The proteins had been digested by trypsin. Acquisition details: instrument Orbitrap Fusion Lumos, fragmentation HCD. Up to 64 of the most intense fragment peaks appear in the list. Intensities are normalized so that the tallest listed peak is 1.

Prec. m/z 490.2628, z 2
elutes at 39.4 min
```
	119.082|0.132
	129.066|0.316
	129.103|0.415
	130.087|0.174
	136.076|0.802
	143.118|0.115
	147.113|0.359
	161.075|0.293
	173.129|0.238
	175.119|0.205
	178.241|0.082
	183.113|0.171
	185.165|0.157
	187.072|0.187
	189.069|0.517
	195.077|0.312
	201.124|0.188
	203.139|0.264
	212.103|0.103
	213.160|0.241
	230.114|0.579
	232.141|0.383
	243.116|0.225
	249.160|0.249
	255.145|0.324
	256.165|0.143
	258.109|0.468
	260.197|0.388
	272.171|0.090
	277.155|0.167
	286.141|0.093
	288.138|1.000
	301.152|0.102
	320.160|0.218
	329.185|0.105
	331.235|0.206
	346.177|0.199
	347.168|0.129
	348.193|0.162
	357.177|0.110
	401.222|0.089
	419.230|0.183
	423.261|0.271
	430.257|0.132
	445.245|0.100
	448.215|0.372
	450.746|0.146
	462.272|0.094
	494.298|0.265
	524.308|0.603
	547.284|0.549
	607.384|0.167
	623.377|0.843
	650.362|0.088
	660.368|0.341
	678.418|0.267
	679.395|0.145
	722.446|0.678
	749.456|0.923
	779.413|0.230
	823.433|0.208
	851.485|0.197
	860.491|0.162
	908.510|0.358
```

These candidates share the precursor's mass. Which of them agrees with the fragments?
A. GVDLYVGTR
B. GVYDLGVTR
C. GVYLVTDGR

C.

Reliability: 0.99
Fragment ions: 129.103 is a2; 136.076 is Imm-Y; 175.119 is y1; 232.141 is y2; 320.160 is b3; 347.168 is y3; 448.215 is y4; 547.284 is y5; 660.368 is y6; 823.433 is y7
Probable co-eluting peptide: AGEVVTYLK, 2+, precursor 490.28. Ions: 129.066 is b2; 147.113 is y1; 258.109 is b3; 260.197 is y2; 357.177 is b4; 423.261 is y3; 524.308 is y4; 623.377 is y5; 722.446 is y6; 851.485 is y7; 908.510 is y8